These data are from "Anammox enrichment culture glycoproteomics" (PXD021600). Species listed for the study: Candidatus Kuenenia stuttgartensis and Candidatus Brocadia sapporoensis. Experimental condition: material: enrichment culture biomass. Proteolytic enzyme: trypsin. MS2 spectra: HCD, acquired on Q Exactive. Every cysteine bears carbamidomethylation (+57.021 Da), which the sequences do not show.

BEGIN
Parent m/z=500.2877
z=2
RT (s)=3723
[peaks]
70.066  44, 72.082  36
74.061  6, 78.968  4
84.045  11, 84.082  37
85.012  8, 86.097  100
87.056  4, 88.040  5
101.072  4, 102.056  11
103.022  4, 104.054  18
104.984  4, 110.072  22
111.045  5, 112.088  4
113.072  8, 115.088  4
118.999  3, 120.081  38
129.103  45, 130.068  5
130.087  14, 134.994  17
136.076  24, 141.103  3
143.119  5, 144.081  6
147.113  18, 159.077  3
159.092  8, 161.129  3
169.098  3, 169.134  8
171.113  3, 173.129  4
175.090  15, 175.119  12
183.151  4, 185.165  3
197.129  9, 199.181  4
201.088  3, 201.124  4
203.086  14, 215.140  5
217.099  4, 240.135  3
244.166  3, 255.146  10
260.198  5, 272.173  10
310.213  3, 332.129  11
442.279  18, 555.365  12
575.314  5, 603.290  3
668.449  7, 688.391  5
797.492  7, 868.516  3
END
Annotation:
- y1 +R, 175.119
- y2 +P, 272.173
- y4 +GI, 442.279
- y5 +L, 555.365
- y6 +I, 668.449
- y7 +E, 797.492
- b2 +MA, 203.086
- b3 +E, 332.129
- y2-NH3, 255.146
- a2, 175.090
- Imm-P, 70.066
- Imm-E-H2O, 84.045
- Imm-L/I, 86.097
- Imm-E, 102.056
- Imm-M, 104.054
- Imm-R-NH3, 112.088
Peptide: MAEILGIPR (prob. 0.99)
PTMs: none
Precursor error: +2.6 ppm
Bond coverage: 6 of 8
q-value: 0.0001
Measured neutral mass: 998.561 Da